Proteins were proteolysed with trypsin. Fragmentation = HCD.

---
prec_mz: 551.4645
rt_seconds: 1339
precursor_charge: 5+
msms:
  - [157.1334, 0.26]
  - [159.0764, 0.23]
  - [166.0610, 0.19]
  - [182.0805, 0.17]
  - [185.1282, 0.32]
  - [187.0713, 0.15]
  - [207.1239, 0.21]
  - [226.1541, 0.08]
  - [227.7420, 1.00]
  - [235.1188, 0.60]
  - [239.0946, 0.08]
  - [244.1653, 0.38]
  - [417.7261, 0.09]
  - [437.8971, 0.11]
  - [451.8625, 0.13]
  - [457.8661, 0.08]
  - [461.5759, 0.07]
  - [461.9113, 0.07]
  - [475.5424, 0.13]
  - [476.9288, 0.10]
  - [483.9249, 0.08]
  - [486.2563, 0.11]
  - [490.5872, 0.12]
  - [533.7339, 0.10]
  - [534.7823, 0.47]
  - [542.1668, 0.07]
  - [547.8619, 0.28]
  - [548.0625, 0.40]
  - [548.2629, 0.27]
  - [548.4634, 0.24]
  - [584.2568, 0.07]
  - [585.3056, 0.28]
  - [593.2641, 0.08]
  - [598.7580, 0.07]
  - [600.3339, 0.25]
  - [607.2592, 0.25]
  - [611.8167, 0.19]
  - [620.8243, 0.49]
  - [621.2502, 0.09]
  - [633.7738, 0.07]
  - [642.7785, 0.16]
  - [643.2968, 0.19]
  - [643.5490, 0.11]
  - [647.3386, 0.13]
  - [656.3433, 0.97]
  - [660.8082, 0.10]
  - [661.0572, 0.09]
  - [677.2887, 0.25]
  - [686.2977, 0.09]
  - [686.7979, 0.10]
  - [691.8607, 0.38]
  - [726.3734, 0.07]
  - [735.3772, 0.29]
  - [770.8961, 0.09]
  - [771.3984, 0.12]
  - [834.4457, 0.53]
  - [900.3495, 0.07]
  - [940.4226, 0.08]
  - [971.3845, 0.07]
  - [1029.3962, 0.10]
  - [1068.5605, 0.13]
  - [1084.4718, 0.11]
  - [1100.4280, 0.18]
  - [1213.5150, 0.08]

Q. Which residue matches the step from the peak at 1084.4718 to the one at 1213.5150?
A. The observed gap, 129.0432, agrees with the residue mass of glutamate (E), 129.0426.

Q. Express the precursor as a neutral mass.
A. It comes to 2752.286 Da, via (m/z − 1.00728) × 5.

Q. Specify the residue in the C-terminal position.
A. Residue: lysine (K).

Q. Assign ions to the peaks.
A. 656.3433 is y13++ | 235.1188 is PH internal | 834.4457 is y8 | 620.8243 is y12++ | 534.7823 is y10++ | 548.0625 is precursor-NH3^5 | 691.8607 is y14++ | 244.1653 is y2 | 185.1282 is b2 | 735.3772 is y15++ | 585.3056 is y11++ | 547.8619 is precursor-H2O^5 | 548.2629 is precursor-NH3^5 M+1 | 157.1334 is a2 | 677.2887 is b13-H2O++ | 607.2592 is b11++ | 600.3339 is y6 | 548.4634 is precursor-NH3^5 M+2 | 159.0764 is AS internal | 207.1239 is PH-CO internal | 611.8167 is y12-H2O++ | 642.7785 is b12++ | 187.0713 is GE internal | 1068.5605 is y10 | 490.5872 is y15+++ | 771.3984 is y16++ M+1 | 486.2563 is y9++ | 1084.4718 is b10 | 437.8971 is y13+++ | 686.7979 is b13++ M+1 | 533.7339 is b10-H2O++ | 417.7261 is y8++ | 770.8961 is y16++ | 686.2977 is b13++ | 1213.5150 is b11 | 940.4226 is b8 | 226.1541 is y2-H2O | 542.1668 is HEC(cam)D internal | 726.3734 is y15-H2O++ | 633.7738 is b12-H2O++ | 461.9113 is y14+++ M+1 | 461.5759 is y14+++

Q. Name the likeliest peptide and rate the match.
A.
1. IATIHEC(cam)DSGEASAAATPHPHPASTPK (almost certain)

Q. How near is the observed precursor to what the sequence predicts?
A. Expected m/z 551.4648; deviation -0.5 ppm.